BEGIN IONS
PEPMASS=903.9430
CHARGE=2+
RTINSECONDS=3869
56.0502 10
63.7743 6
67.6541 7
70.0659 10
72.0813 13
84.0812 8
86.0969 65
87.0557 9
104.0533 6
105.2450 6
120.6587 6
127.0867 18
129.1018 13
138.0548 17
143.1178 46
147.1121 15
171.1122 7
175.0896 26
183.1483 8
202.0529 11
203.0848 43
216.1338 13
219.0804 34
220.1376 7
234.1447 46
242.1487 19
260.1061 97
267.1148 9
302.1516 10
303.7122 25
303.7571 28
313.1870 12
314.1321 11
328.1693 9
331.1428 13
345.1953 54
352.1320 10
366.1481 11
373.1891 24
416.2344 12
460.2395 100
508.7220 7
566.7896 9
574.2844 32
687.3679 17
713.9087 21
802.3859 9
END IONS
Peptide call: AMGIAM(ox)FGPIDINPESK
P(correct): 99%
PTMs: oxidation on M6 | Chemical formula: C79H127N19O25S2 | Error: +1.2 ppm | Explained intensity: 74% | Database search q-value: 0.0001 | Protein match: Fructokinase (FTRO_0070900, A0A3F3H2T3) | Protein's organism: Fructobacillus tropaeoli | Observed mass: 1805.871 Da
Peak labels:
P immonium	70.0659
K-NH3 immonium	84.0812
L/I immonium	86.0969
N immonium	87.0557
M immonium	104.0533
y1-H2O+	129.1018
int. GI-CO	143.1178
y1+	147.1121
int. GI	171.1122
a2+	175.0896
b2+	203.0848
y2-H2O+	216.1338
int. AM(ox)	219.0804
y2+	234.1447
int. GIA	242.1487
b3+	260.1061
int. MGI	302.1516
int. PES	314.1321
a4+	345.1953
int. M(ox)FG	352.1320
int. AM(ox)F	366.1481
b4+	373.1891
y4+	460.2395
y5+	574.2844
y6+	687.3679
y7+	802.3859

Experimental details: The sample was prepared from Fructobacillus tropaeoli. The sample: strain: CRL 2034; material: cell-free extract; medium: MRSf; time: 24 h growth; extract: size-exclusion chromatography selenium peak fraction, trypsin digest. Digestion: trypsin. Data were collected with HCD fragmentation on Q Exactive HF.